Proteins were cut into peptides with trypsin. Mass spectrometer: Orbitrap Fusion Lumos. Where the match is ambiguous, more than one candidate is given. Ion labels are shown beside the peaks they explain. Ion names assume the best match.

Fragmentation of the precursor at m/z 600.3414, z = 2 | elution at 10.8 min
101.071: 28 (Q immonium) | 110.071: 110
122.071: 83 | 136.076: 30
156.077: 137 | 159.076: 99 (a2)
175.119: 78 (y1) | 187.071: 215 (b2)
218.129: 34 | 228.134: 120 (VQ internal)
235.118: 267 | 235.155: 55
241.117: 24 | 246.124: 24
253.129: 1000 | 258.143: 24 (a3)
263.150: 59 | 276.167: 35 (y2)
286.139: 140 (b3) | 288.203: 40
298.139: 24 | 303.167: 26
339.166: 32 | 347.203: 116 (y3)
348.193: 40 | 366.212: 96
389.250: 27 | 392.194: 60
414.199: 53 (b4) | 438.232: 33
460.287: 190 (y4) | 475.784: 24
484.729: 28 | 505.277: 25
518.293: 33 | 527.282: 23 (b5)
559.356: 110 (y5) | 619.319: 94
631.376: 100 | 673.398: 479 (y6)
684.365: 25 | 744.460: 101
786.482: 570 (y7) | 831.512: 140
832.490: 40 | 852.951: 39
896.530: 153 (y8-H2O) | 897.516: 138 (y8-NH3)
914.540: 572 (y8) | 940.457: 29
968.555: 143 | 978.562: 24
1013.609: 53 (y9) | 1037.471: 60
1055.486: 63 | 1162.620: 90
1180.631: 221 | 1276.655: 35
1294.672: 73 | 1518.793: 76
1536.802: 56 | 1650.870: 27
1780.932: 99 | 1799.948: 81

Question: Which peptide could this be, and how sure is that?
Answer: DAVQLNVIATR - 0.99

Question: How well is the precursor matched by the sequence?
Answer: Calculation gives m/z 600.3408, hence an error of +1.1 ppm.

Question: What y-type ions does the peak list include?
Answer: y1, y2, y3, y4, y5, y6, y7, y8 and y9.

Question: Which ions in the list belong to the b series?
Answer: b2, b3, b4 and b5.

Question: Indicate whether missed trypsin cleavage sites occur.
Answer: No site was missed.